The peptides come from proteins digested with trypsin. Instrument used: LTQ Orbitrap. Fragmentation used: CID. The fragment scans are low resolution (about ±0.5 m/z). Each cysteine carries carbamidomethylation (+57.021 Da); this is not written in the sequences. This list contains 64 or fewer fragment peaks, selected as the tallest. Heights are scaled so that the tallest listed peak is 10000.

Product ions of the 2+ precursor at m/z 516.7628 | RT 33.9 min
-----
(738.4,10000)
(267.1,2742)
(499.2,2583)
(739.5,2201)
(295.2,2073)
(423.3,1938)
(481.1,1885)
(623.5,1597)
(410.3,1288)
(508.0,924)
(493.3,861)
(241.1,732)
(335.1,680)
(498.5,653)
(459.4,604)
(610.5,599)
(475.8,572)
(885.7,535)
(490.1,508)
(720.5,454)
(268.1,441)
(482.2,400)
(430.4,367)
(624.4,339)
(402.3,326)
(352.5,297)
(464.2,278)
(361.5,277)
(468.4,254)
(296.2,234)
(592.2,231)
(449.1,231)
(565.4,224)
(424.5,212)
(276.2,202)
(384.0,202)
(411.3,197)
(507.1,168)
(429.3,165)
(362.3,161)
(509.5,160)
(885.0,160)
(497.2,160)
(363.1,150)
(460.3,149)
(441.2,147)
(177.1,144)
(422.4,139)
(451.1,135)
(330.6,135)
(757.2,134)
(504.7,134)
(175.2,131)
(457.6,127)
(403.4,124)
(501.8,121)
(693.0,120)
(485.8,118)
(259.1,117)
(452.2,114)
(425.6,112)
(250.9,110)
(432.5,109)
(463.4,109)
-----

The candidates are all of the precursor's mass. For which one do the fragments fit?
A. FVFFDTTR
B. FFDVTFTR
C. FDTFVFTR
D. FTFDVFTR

Answer: B

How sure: 99%
Identified fragments:
738.4  y6
267.1  a2
295.2  b2
423.3  y3
623.5  y5
410.3  b3
508.0  prec-H2O²⁺
610.5  b5
885.7  y7
720.5  y6-H2O
624.4  y5+i
424.5  y3+i
276.2  y2
411.3  b3+i